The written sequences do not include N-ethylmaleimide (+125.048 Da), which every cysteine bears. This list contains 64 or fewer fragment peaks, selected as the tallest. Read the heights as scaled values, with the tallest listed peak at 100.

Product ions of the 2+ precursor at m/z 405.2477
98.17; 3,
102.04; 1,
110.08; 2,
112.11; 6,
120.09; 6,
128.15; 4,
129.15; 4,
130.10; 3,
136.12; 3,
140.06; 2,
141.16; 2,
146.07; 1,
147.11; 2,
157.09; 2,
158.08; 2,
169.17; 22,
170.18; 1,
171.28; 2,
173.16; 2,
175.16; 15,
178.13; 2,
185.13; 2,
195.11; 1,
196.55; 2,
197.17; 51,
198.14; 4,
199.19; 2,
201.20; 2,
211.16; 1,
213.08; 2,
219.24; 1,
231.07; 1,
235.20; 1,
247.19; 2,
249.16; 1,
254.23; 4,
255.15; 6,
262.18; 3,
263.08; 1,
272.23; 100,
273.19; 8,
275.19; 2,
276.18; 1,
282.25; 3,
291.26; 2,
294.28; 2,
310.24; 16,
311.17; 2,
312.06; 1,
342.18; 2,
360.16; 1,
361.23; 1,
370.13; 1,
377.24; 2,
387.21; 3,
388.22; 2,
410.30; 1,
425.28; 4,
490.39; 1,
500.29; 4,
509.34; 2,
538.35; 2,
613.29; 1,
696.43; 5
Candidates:
1) VPILPDR: 60%
2) VPILDPR: 10%
3) something unlisted: 30%
Annotation, taking the likeliest candidate:
  175.16 y1
  387.21 y3
  500.29 y4
  197.17 b2
  310.24 b3
  272.23 y2-H2O
  169.17 a2
  282.25 a3

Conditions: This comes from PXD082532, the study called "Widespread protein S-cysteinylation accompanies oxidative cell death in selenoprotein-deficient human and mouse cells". The study covers Homo sapiens and Mus musculus. Proteolysis: trypsin. Acquisition details: instrument Orbitrap Fusion Lumos, fragmentation HCD. The fragment scans are low resolution (about ±0.5 m/z).